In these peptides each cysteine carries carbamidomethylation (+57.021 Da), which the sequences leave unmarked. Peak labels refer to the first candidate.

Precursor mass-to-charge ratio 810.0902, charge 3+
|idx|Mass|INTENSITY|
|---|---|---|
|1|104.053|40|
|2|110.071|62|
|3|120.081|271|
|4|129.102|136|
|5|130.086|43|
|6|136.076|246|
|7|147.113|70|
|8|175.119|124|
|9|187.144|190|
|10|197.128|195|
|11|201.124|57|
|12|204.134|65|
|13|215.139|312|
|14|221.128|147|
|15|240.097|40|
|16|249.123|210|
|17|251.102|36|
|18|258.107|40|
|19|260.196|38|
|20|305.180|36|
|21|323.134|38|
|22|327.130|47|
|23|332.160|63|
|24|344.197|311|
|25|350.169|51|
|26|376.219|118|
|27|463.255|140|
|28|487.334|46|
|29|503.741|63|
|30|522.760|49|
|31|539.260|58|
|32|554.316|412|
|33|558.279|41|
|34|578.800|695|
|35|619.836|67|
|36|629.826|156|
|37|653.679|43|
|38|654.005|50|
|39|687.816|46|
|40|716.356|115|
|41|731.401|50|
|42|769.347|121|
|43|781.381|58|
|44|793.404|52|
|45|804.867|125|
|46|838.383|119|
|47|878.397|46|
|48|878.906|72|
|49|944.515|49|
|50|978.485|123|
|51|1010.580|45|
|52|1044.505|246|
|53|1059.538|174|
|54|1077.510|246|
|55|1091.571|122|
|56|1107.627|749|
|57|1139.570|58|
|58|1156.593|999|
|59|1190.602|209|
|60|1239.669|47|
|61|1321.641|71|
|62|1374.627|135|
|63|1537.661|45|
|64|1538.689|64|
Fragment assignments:
175.12: y(1)
487.33: y(4)
1010.58: y(9)
1107.63: y(10)
554.32: y(10)^2+
619.84: y(11)^2+
838.38: b(8)
503.74: b(10)^2+
1077.51: b(11)
539.26: b(11)^2+
1190.60: b(12)
1321.64: b(13)
1091.57: y(21)-H2O^2+
201.12: a(2)
104.05: immonium M
110.07: immonium H
Top hit: IN[+0.9840]AVAHACPAALMPGSEHLALKR
Estimated confidence: very likely, 85%
Lower-ranked matches: n/a
Chemical formula: C105H174N32O30S2
Calculated mass: 2427.2515 Da
Error: -1.1 ppm
Observed mass: 2427.249 Da

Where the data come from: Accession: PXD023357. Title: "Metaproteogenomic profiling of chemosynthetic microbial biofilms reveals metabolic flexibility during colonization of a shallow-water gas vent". Sample conditions: organism: microbial mat metagenome (Epsilon- and Gammaproteobacteria); material: filamentous microbial biofilm; setting: shallow-water marine gas vent, about 3 m depth; extract: total protein, Laemmli buffer and urea, in-gel trypsin digest; method: label-free nanoLC-MS/MS, C18, Q Exactive HF, data-dependent acquisition. The enzyme used for digestion was trypsin.